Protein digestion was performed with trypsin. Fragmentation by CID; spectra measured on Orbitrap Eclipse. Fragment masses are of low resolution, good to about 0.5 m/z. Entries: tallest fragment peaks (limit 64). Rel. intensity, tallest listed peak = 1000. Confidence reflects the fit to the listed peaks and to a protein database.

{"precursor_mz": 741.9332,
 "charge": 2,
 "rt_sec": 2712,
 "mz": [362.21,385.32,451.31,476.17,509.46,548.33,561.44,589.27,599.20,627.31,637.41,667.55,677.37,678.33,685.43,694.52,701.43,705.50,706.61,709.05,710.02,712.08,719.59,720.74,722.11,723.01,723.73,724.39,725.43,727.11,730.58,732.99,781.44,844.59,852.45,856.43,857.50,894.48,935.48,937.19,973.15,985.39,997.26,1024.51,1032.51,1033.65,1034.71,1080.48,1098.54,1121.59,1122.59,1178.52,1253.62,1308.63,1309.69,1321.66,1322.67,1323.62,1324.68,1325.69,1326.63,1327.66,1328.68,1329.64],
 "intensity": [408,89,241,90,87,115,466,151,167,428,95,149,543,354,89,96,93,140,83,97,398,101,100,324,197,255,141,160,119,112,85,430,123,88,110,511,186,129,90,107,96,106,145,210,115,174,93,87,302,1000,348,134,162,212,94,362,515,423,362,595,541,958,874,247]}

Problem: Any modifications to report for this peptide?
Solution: Yes. What should be reported: a TMTpro tag on the N-terminus.

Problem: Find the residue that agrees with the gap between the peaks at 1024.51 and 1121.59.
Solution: The observed gap, 97.08, agrees with the residue mass of proline (P), 97.05.

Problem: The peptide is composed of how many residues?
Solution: Its length is 12 residues.

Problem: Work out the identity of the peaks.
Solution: 1121.59 [y11]; 856.43 [y8]; 561.44 [y11^2]; 732.99 [precursor-H2O^2]; 627.31 [b4]; 362.21 [b1]; 1122.59 [y11 13C]; 1098.54 [b9]; 1308.63 [b11]; 1024.51 [y10]; 857.50 [y8 13C]; 724.39 [b5]; 985.39 [b8]; 1309.69 [b11 13C]; 385.32 [y3]; 1080.48 [b9-H2O]

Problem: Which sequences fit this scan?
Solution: {"(+304.21)-GPPAPSSSLPIR": 0.99}

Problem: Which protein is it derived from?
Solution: RNA polymerase II subunit A C-terminal domain phosphatase (CTDP1, Q9Y5B0), residues 788 to 799.

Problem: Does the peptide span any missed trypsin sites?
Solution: Zero.

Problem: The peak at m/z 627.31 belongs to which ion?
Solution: At m/z 627.31: b4, corresponding to the first 4 residues (GPPA), charge 1+.